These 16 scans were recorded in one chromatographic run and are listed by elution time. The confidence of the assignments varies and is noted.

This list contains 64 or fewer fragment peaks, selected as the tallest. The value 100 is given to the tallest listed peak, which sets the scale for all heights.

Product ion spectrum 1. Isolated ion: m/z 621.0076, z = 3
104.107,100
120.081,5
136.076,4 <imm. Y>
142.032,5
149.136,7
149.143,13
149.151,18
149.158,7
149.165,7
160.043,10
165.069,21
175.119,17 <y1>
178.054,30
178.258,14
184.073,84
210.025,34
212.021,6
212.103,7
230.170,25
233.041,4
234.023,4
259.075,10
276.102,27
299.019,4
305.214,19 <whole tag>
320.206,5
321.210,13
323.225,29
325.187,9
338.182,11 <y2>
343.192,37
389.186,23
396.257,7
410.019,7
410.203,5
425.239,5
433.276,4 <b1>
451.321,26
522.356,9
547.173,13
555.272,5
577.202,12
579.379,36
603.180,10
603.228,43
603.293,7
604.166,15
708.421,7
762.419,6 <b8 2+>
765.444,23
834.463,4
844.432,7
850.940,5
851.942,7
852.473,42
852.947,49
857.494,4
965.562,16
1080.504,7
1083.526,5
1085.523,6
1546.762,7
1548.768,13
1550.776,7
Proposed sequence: (+304.21)-QAK(+304.21)QESNEYR
Match confidence: good
Matched intensity: 6%
Protein's organism: Mus musculus

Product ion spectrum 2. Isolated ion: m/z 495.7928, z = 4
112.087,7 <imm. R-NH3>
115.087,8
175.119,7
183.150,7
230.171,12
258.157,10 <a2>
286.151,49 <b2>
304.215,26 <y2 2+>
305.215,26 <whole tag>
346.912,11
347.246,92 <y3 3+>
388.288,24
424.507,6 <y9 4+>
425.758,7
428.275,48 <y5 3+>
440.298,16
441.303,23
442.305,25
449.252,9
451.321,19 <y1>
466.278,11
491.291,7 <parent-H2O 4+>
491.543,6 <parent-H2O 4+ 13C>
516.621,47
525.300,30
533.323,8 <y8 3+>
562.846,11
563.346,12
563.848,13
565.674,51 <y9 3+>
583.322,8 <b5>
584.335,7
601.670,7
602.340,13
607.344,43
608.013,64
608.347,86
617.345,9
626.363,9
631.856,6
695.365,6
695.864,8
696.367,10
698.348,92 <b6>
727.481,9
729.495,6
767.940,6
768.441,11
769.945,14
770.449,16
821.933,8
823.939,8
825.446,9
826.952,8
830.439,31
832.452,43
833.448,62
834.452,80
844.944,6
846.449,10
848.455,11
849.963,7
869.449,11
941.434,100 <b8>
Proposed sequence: (+42.01)-SRPLSDQDK(+304.21)RK(+304.21)
Match confidence: good
Matched intensity: 38%
Protein's organism: Mus musculus

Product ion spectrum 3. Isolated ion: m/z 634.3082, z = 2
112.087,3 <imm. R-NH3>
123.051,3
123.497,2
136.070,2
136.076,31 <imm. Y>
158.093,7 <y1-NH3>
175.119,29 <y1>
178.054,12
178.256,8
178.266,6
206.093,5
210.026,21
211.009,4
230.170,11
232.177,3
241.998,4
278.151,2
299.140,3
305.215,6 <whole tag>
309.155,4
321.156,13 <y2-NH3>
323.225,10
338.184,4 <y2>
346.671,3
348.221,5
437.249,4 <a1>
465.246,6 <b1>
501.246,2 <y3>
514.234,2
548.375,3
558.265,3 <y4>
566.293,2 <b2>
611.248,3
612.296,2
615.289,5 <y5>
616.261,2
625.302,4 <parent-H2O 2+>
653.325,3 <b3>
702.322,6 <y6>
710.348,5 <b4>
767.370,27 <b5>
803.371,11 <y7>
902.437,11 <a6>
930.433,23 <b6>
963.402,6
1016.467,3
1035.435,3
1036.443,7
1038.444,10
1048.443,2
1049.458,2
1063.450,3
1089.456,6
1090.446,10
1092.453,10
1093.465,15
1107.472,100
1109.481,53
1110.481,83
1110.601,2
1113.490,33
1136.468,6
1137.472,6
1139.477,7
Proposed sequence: (+304.21)-C(+57.02)TSGGYYR
Match confidence: firm
Matched intensity: 30%
Protein's organism: Mus musculus

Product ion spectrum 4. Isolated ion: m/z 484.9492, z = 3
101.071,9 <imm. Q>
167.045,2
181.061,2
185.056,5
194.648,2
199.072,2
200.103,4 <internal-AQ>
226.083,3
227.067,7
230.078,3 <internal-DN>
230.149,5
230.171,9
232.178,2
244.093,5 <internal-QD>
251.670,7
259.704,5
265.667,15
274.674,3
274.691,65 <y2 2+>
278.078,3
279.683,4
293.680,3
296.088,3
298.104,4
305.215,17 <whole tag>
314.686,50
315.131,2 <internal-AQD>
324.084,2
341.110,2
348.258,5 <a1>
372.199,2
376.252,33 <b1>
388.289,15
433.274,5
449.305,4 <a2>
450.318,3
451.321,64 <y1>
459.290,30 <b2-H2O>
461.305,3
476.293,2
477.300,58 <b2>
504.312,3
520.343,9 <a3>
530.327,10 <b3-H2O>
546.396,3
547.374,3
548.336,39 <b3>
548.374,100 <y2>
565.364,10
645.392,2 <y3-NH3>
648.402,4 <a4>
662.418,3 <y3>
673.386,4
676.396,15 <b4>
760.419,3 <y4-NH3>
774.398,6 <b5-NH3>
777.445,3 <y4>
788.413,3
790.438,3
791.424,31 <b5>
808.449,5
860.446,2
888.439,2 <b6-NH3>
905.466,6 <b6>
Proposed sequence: (+304.21)-ATAQDNPK(+304.21)
Match confidence: firm
Matched intensity: 72%

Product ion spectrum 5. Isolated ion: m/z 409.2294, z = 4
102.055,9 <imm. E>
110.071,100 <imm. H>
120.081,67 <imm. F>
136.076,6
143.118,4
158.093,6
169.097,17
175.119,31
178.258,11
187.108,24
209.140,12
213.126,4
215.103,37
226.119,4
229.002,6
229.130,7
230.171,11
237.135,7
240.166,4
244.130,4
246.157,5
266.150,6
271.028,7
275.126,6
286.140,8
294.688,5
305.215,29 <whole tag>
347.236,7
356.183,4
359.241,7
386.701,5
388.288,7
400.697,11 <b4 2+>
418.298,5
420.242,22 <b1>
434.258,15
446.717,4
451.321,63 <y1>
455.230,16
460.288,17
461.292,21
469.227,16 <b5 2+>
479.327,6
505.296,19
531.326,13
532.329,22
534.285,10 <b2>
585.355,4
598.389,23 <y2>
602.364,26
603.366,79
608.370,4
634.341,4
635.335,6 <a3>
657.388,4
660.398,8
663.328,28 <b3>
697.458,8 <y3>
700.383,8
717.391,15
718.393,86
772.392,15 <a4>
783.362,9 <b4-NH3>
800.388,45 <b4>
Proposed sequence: (+304.21)-DNEHHVFK(+304.21)
Match confidence: firm
Matched intensity: 42%

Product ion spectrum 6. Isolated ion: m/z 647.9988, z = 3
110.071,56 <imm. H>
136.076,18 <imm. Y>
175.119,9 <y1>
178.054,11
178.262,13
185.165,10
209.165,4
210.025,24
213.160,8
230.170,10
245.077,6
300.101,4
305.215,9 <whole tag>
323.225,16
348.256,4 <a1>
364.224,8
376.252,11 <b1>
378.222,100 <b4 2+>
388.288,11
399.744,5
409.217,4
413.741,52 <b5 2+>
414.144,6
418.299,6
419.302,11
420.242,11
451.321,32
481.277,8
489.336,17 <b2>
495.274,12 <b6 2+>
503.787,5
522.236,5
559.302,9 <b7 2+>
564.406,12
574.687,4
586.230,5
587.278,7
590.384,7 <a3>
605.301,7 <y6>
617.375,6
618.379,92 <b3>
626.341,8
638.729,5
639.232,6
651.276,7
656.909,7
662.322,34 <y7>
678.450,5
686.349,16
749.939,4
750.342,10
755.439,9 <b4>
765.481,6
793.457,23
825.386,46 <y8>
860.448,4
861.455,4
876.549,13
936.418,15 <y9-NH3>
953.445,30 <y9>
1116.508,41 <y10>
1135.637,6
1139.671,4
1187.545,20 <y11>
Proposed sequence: (+304.21)-AIEHAYQYGGTANSR
Match confidence: firm
Matched intensity: 61%
Protein's organism: Mus musculus

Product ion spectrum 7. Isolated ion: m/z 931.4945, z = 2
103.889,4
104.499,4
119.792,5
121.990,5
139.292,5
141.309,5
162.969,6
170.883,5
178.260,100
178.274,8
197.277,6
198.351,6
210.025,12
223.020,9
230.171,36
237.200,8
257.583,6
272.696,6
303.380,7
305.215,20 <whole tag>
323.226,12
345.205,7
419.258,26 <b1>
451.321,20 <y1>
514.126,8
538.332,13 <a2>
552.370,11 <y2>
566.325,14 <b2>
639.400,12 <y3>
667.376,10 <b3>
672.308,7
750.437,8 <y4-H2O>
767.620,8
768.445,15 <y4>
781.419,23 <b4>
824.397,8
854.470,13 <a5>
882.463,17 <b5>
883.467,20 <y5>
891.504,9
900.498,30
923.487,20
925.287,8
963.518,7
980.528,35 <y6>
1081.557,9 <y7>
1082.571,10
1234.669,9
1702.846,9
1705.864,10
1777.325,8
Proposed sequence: (+304.21)-NFTNTPDESTK(+304.21)
Match confidence: firm
Matched intensity: 39%
Protein's organism: Mus musculus

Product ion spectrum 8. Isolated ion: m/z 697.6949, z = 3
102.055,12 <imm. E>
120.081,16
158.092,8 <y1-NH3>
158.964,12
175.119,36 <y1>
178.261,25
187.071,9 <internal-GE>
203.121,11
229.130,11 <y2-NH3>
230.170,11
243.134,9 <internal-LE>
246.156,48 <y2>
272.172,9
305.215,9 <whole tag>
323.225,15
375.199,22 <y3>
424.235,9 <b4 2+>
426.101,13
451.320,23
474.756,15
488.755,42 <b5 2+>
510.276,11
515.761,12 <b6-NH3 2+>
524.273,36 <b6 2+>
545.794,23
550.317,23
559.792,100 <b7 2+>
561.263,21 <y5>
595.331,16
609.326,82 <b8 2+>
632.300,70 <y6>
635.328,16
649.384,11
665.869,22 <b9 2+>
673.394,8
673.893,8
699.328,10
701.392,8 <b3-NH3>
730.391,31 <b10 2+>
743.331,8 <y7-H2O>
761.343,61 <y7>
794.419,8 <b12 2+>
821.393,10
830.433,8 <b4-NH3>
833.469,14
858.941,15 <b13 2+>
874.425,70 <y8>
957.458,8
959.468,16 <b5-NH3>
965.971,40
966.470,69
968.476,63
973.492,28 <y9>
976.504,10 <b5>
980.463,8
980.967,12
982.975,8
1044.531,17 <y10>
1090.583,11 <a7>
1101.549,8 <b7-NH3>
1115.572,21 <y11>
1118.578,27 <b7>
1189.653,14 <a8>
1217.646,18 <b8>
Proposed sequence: (+304.21)-RQEEEAAVLEAGEEAR
Match confidence: firm
Matched intensity: 65%
Protein's organism: Mus musculus

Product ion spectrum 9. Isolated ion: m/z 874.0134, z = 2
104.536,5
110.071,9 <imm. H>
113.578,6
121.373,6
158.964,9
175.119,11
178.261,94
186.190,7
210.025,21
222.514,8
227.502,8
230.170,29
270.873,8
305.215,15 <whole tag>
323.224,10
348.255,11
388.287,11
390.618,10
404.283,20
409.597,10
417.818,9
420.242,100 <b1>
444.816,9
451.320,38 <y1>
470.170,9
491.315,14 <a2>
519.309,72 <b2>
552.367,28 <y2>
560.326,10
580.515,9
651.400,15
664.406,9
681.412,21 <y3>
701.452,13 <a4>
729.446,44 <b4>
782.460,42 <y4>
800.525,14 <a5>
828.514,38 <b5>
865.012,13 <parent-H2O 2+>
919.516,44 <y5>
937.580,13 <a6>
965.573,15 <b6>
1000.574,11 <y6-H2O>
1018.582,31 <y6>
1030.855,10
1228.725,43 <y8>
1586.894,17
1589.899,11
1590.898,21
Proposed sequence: (+304.21)-DVPIVHTETK(+304.21)
Match confidence: firm
Matched intensity: 60%
Protein's organism: Mus musculus

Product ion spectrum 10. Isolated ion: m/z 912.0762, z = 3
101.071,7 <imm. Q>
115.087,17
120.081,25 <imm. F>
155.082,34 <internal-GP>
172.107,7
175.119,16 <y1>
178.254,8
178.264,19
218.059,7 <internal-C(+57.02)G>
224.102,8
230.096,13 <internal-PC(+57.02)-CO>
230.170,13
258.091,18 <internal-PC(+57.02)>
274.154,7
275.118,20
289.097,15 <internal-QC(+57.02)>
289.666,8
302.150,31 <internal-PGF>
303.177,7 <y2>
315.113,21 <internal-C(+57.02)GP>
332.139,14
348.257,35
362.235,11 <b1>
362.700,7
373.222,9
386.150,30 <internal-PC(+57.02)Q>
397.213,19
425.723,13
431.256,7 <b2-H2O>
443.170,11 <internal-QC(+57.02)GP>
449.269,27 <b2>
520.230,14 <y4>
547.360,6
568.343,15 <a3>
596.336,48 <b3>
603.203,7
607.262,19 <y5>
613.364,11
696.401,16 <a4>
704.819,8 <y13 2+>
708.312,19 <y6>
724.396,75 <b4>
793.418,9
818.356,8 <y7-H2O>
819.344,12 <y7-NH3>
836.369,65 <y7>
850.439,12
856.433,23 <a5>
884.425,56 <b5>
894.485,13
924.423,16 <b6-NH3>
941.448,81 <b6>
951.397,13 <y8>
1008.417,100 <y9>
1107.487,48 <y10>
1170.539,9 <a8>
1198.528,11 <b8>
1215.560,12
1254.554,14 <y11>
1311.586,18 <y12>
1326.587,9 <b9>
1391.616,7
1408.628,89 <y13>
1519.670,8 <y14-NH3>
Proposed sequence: (+304.21)-GSFQC(+57.02)GPC(+57.02)QPGFVGDQTSGC(+57.02)QR
Match confidence: firm
Matched intensity: 79%

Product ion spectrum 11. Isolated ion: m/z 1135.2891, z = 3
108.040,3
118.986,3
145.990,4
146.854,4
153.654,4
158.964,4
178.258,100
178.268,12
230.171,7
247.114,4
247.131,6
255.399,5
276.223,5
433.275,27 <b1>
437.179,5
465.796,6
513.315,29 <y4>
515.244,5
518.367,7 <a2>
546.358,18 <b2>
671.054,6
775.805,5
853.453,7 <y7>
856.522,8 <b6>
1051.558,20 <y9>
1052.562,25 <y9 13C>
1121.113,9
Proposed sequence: (+304.21)-QLPAAAPDK(+304.21)TEVTGDHIPTPQDLPQR
Match confidence: tentative

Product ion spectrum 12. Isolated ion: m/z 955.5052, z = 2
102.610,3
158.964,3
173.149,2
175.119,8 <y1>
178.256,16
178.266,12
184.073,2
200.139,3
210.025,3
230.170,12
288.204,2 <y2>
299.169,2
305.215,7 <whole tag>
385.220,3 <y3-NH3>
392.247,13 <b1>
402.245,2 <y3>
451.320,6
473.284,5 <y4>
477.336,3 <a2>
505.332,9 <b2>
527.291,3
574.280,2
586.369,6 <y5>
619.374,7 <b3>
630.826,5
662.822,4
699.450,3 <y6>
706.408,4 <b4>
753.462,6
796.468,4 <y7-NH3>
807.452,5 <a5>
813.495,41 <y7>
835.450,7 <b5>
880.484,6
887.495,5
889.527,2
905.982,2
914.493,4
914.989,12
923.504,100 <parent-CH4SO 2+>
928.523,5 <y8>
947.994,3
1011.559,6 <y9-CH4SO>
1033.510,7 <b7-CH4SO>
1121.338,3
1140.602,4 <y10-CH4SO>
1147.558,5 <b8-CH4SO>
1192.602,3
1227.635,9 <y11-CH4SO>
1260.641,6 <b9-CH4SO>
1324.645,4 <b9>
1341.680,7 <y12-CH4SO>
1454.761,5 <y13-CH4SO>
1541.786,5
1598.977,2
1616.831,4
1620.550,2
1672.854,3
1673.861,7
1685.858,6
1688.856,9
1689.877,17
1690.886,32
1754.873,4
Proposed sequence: (+304.21)-SLNSEM(+15.99)DNILANLR
Match confidence: firm
Matched intensity: 57%
Protein's organism: Mus musculus

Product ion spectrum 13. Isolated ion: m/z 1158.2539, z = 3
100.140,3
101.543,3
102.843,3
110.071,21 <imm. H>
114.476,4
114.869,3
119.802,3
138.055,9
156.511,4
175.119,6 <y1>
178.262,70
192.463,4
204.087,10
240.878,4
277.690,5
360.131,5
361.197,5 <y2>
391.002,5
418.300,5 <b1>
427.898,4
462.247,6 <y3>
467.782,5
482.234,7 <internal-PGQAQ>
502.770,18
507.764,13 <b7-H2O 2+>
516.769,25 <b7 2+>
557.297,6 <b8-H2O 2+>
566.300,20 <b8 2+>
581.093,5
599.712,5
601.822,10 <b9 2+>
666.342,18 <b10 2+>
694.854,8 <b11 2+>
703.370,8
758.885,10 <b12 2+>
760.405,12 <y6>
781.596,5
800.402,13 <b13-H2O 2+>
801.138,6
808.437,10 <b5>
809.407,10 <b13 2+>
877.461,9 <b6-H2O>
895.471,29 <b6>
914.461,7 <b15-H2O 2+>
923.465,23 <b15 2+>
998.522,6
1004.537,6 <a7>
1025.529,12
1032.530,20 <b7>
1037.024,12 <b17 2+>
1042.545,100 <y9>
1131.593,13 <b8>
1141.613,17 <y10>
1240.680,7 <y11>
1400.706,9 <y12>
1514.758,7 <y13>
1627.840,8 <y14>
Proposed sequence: (+304.21)-IESSSSHVAEGQTLDLNC(+57.02)VVPGQAQVTWR
Match confidence: firm
Matched intensity: 69%
Protein's organism: Mus musculus

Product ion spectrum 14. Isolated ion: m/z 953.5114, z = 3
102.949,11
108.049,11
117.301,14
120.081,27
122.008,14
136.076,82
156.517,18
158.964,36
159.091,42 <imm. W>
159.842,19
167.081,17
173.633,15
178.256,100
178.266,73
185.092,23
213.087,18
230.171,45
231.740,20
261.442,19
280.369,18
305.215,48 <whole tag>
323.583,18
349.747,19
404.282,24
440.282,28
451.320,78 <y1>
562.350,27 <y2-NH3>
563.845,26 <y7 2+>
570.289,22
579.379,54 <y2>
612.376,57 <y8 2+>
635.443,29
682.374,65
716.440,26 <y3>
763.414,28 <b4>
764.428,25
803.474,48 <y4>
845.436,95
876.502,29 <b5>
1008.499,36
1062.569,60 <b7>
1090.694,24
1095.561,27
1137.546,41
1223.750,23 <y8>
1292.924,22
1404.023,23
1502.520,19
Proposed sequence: (+304.21)-SIEELADWDGQSPPIISHQK(+304.21)
Match confidence: good
Matched intensity: 33%
Protein's organism: Mus musculus

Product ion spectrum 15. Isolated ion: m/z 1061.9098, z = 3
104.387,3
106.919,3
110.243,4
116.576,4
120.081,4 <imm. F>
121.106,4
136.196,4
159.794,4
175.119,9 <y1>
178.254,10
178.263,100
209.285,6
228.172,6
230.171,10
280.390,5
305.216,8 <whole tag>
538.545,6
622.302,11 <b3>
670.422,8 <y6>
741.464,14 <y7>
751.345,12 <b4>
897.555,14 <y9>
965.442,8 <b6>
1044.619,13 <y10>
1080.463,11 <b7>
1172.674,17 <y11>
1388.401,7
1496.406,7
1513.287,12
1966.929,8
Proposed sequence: (+304.21)-SDDEVDDSAVELK(+304.21)QFGVAPLTIAR
Match confidence: good
Matched intensity: 39%
Protein's organism: Mus musculus

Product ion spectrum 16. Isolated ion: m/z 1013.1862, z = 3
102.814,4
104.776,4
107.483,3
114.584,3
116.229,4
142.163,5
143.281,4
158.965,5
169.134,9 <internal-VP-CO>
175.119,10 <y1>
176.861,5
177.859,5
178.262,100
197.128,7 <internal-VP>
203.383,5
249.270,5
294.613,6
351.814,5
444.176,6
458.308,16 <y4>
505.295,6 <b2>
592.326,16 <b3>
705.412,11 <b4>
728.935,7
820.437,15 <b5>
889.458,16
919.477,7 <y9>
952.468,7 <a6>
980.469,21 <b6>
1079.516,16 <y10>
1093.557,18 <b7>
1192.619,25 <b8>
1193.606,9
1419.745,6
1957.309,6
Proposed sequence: (+304.21)-AESIDC(+57.02)IVPVTENLLC(+57.02)TGSTDGIIR
Match confidence: firm
Matched intensity: 46%
Protein's organism: Mus musculus

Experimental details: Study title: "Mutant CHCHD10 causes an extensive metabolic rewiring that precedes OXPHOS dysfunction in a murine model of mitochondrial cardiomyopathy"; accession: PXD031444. Sample: Mus musculus. Sample conditions: material: heart. Digestion enzyme: trypsin. Run on Orbitrap Fusion Lumos, fragmented with HCD.